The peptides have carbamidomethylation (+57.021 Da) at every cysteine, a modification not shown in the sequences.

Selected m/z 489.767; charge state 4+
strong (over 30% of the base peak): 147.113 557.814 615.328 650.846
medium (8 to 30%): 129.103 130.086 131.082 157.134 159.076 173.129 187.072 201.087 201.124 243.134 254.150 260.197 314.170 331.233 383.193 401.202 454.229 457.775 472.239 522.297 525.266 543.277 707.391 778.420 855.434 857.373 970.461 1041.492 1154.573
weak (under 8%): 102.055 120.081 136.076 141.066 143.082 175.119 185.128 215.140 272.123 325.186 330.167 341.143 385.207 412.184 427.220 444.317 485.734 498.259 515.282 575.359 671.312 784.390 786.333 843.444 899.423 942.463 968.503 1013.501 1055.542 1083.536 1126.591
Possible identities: {"ASLEAAIADAEQRGELAIK": 0.99}
Monoisotopic mass: 1955.0324 Da | Explained intensity: 78% | Bonds covered: 13 of 18 | Species: Homo sapiens
Assigned peaks:
y1	147.113
y2	260.197
y3	331.233
y4	444.317
y8²⁺	457.775
y9²⁺	522.297
y10²⁺	557.814
y11²⁺	615.328
y12²⁺	650.846
y13²⁺	707.391
y15²⁺	778.420
b2	159.076
b4	401.202
b5	472.239
b6	543.277
y1-H2O	129.103
y1-NH3	130.086
b2-H2O	141.066
b3-H2O	254.150
b4-H2O	383.193
b5-H2O	454.229
b6-H2O	525.266
a2	131.082
a6	515.282
int. AA	143.082
int. AI-CO	157.134
int. SL-CO	173.129
int. AI	185.128
int. AD	187.072
int. EA	201.087
int. SL	201.124
int. LE-CO	215.140
int. LE	243.134
int. EAA	272.123
int. LEA	314.170
int. SLE	330.167
int. LEAA	385.207
E immonium	102.055

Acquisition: Species sampled: Homo sapiens. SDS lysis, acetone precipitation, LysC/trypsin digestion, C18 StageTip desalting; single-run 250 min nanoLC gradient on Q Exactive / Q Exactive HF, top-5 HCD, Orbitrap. Sample details: material: cell line; strain: OVCA433. The enzyme used for digestion was trypsin. Fragmented using HCD.